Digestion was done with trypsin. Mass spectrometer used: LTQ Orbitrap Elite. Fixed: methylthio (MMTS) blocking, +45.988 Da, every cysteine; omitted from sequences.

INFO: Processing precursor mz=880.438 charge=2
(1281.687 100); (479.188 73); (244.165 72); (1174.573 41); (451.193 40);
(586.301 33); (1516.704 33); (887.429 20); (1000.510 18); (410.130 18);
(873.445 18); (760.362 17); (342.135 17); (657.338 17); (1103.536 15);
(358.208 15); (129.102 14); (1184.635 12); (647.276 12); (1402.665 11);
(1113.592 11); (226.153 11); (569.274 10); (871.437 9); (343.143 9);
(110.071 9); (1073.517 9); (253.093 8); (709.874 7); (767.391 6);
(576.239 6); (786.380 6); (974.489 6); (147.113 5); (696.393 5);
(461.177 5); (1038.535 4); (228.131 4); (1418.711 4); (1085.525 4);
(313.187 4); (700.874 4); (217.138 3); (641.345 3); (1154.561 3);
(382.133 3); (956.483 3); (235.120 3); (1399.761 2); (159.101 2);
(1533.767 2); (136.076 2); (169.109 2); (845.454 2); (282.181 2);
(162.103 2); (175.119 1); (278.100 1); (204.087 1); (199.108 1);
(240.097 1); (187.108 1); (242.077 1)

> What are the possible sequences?
PEDHPALLTEAPMNPK (99%)

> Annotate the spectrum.
y1 (147.113) | y2 (244.165) | y3 (358.208) | y5 (586.301) | y6 (657.338) | y7 (786.380) | y8 (887.429) | y9 (1000.510) | y10 (1113.592) | y11 (1184.635) | y12 (1281.687) | y12²⁺ (641.345) | y13²⁺ (709.874) | y14 (1533.767) | y14²⁺ (767.391) | b4 (479.188) | b5 (576.239) | b6 (647.276) | b7 (760.362) | b8 (873.445) | b9 (974.489) | b10 (1103.536) | b11 (1174.573) | b13 (1402.665) | b14 (1516.704) | y1-H2O (129.102) | y2-H2O (226.153) | y5-NH3 (569.274) | y13-H2O²⁺ (700.874) | b4-H2O (461.177) | b9-H2O (956.483) | b10-H2O (1085.525) | a2 (199.108) | a4 (451.193) | a8 (845.454) | p-H2O²⁺ (871.437) | internal HP (235.120) | internal DH (253.093) | internal PAL (282.181) | internal PMN (343.143) | internal EDH (382.133) | H immonium (110.071)